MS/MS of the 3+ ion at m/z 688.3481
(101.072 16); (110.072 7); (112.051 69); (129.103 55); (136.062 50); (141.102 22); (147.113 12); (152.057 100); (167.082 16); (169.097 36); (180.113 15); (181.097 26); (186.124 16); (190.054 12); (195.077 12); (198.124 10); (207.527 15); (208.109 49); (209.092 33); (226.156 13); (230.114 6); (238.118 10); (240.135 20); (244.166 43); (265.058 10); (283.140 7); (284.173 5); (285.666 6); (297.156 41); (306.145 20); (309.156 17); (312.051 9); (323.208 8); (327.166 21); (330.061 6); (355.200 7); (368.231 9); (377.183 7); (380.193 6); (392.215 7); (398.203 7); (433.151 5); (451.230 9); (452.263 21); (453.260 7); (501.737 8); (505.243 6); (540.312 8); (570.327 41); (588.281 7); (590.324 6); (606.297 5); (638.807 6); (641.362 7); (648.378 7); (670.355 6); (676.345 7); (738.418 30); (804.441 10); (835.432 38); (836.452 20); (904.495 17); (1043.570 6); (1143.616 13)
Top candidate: QPPAQTAKPAAPS(+79.97)PAPTQPK
Confidence: 0.90
Modified residues: phosphorylation on S13
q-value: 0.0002
Organism: Neurospora crassa
Residues whose order the peaks leave open: Q1-A11, P12-S13, P16-Q18
Peaks accounted for: a1 = 101.07, y1-H2O = 129.10, y1 = 147.11, a2 = 198.12, b2-H2O = 208.11, b2-NH3 = 209.09, y2-H2O = 226.16, PAA internal = 240.14, y2 = 244.17, y5^2 = 285.67, PAQ internal = 297.16, b3-NH3 = 306.15, PTQ-H2O internal = 309.16, PTQ internal = 327.17, y3-NH3 = 355.20, AKPA internal = 368.23, b4-NH3 = 377.18, PAQT internal = 398.20, APS(+79.97)P internal = 433.15, y9^2 = 501.74, b5-NH3 = 505.24, y5 = 570.33, y6 = 641.36, b7-H2O = 676.35, y7 = 738.42, b8-H2O = 804.44, y9-H3PO4 = 904.50, b11-H2O = 1043.57, y12-H3PO4 = 1143.62

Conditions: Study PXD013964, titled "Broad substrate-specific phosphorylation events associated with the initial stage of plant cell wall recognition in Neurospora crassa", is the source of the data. The sample comes from Neurospora crassa. The sample: strain: FGSC 2489; genotype: wild type; medium: Vogel's salts, pre-grown on 2% sucrose; treatment: cellobiose; dose: 0.5%; time: 2 minute; extract: IMAC phosphopeptide enrichment. Digested with trypsin. Note that the instrument was Q Exactive.